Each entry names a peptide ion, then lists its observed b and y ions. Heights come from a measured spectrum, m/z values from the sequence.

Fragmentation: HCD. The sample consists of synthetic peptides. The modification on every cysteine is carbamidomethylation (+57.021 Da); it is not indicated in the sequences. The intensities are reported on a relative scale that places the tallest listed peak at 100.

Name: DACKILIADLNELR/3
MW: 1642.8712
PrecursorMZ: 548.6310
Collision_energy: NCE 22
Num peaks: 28
175.119 8 y1
187.071 14 b2
288.203 12 y2
322.690 15 y5²⁺
347.102 5 b3
351.186 22 b6²⁺
380.203 10 y6²⁺
407.728 37 b7²⁺
415.722 29 y7²⁺
417.246 15 y3
443.247 29 b8²⁺
472.264 20 y8²⁺
500.760 56 b9²⁺
528.806 3 y9²⁺
531.289 100 y4
557.302 14 b10²⁺
588.281 19 b5
644.373 37 y5
678.845 5 b12²⁺
701.365 78 b6
729.411 31 y12²⁺
759.400 86 y6
764.929 3 y13²⁺
814.449 46 b7
830.437 71 y7
885.486 17 b8
943.521 12 y8
1000.513 37 b9

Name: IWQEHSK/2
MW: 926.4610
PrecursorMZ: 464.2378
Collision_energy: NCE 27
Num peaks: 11
147.113 6 y1
234.145 9 y2
300.171 31 b2
371.204 17 y3
407.696 40 y6²⁺
428.229 3 b3
500.246 17 y4
628.305 100 y5
694.331 3 b5
781.363 4 b6
814.384 95 y6

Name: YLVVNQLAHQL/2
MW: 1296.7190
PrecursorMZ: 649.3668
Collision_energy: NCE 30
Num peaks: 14
260.160 5 y2
277.155 100 b2
376.223 31 b3
397.219 33 y3
468.257 15 y4
475.292 3 b4
581.341 10 y5
589.334 5 b5
709.399 5 y6
717.393 1 b6
823.442 30 y7
922.510 29 y8
1021.579 27 y9
1134.663 3 y10

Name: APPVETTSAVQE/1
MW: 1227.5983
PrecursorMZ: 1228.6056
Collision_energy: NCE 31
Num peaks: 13
169.097 24 b2
266.150 13 b3
276.119 13 y2
365.218 16 b4
494.261 42 b5
595.309 31 b6
634.304 10 y6
696.356 29 b7
783.388 55 b8
854.425 100 b9
953.494 78 b10
1081.552 18 b11
1157.568 31 y11

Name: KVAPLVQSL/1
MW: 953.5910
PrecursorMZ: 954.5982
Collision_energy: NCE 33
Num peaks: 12
132.102 7 y1
219.134 3 y2
228.171 7 b2
299.208 23 b3
347.193 30 y3
446.261 10 y4
509.345 26 b5
608.413 51 b6
656.398 100 y6
727.435 25 y7
736.472 24 b7
823.504 8 b8

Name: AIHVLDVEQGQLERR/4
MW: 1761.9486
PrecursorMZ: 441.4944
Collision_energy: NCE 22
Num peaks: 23
175.119 2 y1
287.177 2 y4²⁺
296.167 4 y7³⁺
322.187 5 b3
325.187 10 b6²⁺
331.220 3 y2
339.181 3 y8³⁺
351.206 2 y5²⁺
372.204 5 y9³⁺
374.721 4 b7²⁺
379.717 41 y6²⁺
421.256 7 b4
439.243 7 b8²⁺
443.746 100 y7²⁺
508.268 79 y8²⁺
526.950 5 y13³⁺
534.340 5 b5
557.802 13 y9²⁺
564.644 2 y14³⁺
615.315 9 y10²⁺
649.367 53 b6
748.435 26 b7
877.478 5 b8

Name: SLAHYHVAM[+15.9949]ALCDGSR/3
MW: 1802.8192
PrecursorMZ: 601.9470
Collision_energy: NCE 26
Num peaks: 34
175.119 3 y1
201.123 29 b2
272.160 9 b3
297.619 7 y5²⁺
319.172 28 y3
354.161 7 y6²⁺
355.174 17 b6²⁺
404.709 29 b7²⁺
409.219 6 b4
434.199 19 y4
440.227 43 b8²⁺
463.197 11 y8²⁺
498.716 18 y9²⁺
513.745 73 b9²⁺
548.250 6 y10²⁺
549.263 95 b10²⁺
572.283 7 b5
594.230 100 y5
605.805 17 b11²⁺
616.779 8 y11²⁺
685.821 2 b12²⁺
698.311 24 y12²⁺
707.314 42 y6
709.342 39 b6
743.334 9 b13²⁺
766.840 28 y13²⁺
778.351 50 y7
802.359 91 y14²⁺
808.410 18 b7
879.447 10 b8
925.387 28 y8
996.424 18 y9
1095.492 2 y10
1097.520 3 b10

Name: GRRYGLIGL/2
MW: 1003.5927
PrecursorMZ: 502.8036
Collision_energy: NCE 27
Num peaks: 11
132.102 26 y1
189.123 100 y2
214.130 5 b2
295.662 5 b5²⁺
302.207 21 y3
352.204 16 b6²⁺
370.231 16 b3
408.746 42 b7²⁺
437.256 37 b8²⁺
635.376 5 y6
791.477 16 y7

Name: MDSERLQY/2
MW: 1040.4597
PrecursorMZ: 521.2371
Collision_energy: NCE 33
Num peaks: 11
182.081 34 y1
247.075 26 b2
310.140 3 y2
334.107 2 b3
366.671 2 b6²⁺
579.325 12 y4
619.250 15 b5
708.367 11 y5
795.400 99 y6
860.393 16 b7
910.427 100 y7

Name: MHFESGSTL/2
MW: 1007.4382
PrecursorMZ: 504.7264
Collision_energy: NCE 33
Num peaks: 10
132.102 76 y1
233.150 43 y2
269.107 100 b2
388.655 1 b7²⁺
416.175 55 b3
545.218 31 b4
632.250 15 b5
689.271 32 b6
776.303 23 b7
877.351 8 b8

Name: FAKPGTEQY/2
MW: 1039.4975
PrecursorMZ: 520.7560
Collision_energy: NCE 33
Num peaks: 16
182.081 100 y1
219.113 46 b2
301.668 2 b6²⁺
310.140 17 y2
347.208 9 b3
366.190 13 b7²⁺
430.219 6 b8²⁺
439.182 2 y3
444.261 2 b4
501.282 5 b5
602.330 24 b6
694.304 94 y6
731.372 63 b7
822.399 77 y7
859.431 36 b8
893.436 32 y8

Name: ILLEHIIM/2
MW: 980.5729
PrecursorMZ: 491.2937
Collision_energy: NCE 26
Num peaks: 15
150.058 87 y1
227.175 62 b2
263.142 12 y2
303.684 2 b5²⁺
340.259 3 b3
360.226 16 b6²⁺
378.210 2 y6²⁺
416.768 6 b7²⁺
434.752 3 y7²⁺
513.285 11 y4
606.361 65 b5
642.328 12 y5
719.445 68 b6
755.412 100 y6
868.496 36 y7

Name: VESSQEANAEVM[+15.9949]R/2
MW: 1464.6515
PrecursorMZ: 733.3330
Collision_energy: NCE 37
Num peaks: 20
175.119 22 y1
229.118 100 b2
316.150 20 b3
322.154 16 y2
403.182 3 b4
421.223 23 y3
531.241 3 b5
532.245 3 y9²⁺
550.265 25 y4
621.302 26 y5
660.284 2 b6
731.321 1 b7
735.345 35 y6
806.383 48 y7
935.425 35 y8
1045.443 1 b10
1063.484 10 y9
1150.516 7 y10
1237.548 13 y11
1366.590 2 y12

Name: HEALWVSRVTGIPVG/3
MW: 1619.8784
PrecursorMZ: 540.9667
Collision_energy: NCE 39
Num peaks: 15
175.108 10 y2
226.119 4 b4²⁺
267.109 64 b2
272.160 41 y3
338.146 22 b3
451.230 20 b4
490.259 21 b8²⁺
539.793 7 b9²⁺
590.317 10 b10²⁺
618.828 100 b11²⁺
637.309 9 b5
675.370 19 b12²⁺
736.378 4 b6
984.584 10 y10
1236.648 22 b11